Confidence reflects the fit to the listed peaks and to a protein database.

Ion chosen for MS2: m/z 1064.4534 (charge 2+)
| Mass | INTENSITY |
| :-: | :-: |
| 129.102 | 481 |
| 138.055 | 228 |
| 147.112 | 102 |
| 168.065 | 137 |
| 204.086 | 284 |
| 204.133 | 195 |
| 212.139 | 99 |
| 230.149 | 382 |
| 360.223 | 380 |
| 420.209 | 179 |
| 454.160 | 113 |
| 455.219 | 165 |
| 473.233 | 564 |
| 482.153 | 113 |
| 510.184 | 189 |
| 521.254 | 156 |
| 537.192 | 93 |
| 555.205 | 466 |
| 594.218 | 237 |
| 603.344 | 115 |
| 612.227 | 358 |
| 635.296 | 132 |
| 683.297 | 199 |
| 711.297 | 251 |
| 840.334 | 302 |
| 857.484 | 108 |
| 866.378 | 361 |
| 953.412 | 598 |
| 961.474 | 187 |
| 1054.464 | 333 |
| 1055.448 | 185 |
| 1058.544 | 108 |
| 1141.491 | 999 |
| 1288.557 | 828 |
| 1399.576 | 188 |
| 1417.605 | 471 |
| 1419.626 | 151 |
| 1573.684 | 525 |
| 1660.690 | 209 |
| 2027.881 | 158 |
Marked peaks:
147.112: y(1)+
204.133: y(2)+
420.209: y(4)+
521.254: y(5)+
635.296: y(6)+
866.378: y(9)+
953.412: y(10)+
1054.464: y(11)+
1141.491: y(12)+
1288.557: y(13)+
1417.605: y(14)+
1573.684: y(16)+
230.149: b(2)+
555.205: b(5)+
612.227: b(6)+
711.297: b(7)+
840.334: b(8)+
129.102: y(1)-H2O+
1399.576: y(14)-H2O+
212.139: b(2)-H2O+
537.192: b(5)-H2O+
594.218: b(6)-H2O+
683.297: a(7)+
1055.448: p-H2O++
454.160: int. KSC(triox)S
Candidates:
1. TKSC(triox)SGVEFSTSGSSNTDTGK	85%
Share of listed intensity explained: 73%
Species: Homo sapiens
Precursor neutral mass: 2126.892 Da
Stretches of unproven order: T1-K2, S3-S5, G13-S15, D18-T19

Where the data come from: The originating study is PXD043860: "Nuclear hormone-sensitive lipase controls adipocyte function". Species of origin: Homo sapiens. The proteins had been digested by trypsin. Spectra from Q Exactive. These are deconvoluted peaks, so an ion of higher charge, the precursor included, can appear at its 1+ m/z.